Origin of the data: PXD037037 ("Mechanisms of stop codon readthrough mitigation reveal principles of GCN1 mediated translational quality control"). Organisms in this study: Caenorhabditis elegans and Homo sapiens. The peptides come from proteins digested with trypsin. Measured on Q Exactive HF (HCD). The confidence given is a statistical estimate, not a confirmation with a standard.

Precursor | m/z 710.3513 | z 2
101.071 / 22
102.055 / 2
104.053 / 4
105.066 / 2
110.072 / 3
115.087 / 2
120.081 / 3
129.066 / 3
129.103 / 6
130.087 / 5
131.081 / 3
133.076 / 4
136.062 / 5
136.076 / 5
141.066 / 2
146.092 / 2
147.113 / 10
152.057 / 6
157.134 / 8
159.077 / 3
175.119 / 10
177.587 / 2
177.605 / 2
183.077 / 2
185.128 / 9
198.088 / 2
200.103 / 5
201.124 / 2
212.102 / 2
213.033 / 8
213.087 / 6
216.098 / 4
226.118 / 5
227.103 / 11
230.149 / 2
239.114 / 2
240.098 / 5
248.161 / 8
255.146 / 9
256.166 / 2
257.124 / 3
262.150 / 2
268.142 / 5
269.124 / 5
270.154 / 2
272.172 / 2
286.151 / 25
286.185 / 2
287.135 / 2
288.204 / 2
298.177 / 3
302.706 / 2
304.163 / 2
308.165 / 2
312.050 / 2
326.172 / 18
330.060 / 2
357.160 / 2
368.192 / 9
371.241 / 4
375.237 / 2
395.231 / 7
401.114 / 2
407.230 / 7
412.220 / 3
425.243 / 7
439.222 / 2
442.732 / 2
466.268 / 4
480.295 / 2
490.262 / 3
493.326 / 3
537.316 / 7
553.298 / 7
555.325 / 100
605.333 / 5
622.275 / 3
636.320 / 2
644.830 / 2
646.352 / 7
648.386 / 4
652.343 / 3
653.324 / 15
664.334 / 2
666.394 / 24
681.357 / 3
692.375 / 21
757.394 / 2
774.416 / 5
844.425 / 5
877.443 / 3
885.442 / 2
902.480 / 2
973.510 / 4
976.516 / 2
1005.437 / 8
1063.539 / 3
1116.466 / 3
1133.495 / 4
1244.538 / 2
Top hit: MPQSVSGQPTPYK, probable
Formula: C62H98N16O20S | Intensity explained: 14% | Bond coverage: 7 of 12 | Source protein: NOT2/NOT3/NOT5 C-terminal domain-containing protein (ntl-2, Q10923) | Position in protein: 356-368 | Precursor neutral mass: 1418.688 Da | Order taken from the database: P2-Q3, S6-Q8, P9-T10, P11-Y12
Explained peaks: 101.071: immonium Q, 104.053: immonium M, 129.103: y1-H2O, 130.087: y1-NH3, 136.076: immonium Y, 147.113: y1, 357.160: b3, 407.230: y3, 439.222: y8²⁺, 490.262: y4-H2O, 605.333: y5, 636.320: y12-NH3²⁺, 644.830: y12²⁺, 877.443: y8, 976.516: y9, 1063.539: y10